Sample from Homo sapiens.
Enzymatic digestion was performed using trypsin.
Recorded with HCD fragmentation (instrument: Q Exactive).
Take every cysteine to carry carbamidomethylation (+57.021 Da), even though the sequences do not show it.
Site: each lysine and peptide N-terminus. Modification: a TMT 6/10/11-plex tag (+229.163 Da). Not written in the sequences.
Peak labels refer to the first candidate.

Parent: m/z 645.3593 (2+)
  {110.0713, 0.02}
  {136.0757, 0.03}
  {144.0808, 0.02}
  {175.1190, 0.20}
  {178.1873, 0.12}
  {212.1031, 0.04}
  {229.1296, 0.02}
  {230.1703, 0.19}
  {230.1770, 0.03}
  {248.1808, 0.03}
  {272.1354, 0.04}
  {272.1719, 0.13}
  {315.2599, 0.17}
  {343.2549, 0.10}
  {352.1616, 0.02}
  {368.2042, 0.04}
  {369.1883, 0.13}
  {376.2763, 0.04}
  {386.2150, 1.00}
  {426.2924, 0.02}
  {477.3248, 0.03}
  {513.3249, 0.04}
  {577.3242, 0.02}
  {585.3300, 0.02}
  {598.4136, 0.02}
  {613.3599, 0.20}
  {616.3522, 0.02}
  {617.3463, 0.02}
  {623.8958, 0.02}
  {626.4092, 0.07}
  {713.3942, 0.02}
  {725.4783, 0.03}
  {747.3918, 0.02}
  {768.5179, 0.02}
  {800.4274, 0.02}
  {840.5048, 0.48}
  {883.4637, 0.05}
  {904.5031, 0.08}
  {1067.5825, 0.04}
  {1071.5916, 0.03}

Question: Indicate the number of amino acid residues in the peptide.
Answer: 9 residues long.

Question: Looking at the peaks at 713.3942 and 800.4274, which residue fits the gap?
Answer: For a gap of 87.0332, the match is serine (S), with residue mass 87.0320.

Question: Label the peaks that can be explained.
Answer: 175.1190 [y1+ +R], 386.2150 [y3+ +PN], 713.3942 [y6+ +IVD], 800.4274 [y7+ +S], 343.2549 [b1+ +I], 577.3242 [b3+ +M[+15.9949]S], 904.5031 [b6+ +IVD], 272.1354 [y2-NH3+], 368.2042 [y3-H2O+], 369.1883 [y3-NH3+], 883.4637 [y8-CH4SO+], 426.2924 [b2-CH4SO+], 513.3249 [b3-CH4SO+], 626.4092 [b4-CH4SO+], 725.4783 [b5-CH4SO+], 840.5048 [b6-CH4SO+], 315.2599 [a1+], 613.3599 [prec-CH4SO++], 212.1031 [internal PN], 230.1703 [tag ion]

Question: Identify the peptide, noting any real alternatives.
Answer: IM[+15.9949]SIVDPNR (99%)

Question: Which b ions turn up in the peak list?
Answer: b1, b3 and b6.

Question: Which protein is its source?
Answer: Alpha-actinin-1 (ACTN1, P12814), residues 795 to 803.

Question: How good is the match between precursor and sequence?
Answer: The calculated m/z is 645.3579, so the error is +2.2 ppm.

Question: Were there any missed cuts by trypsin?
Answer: No, none.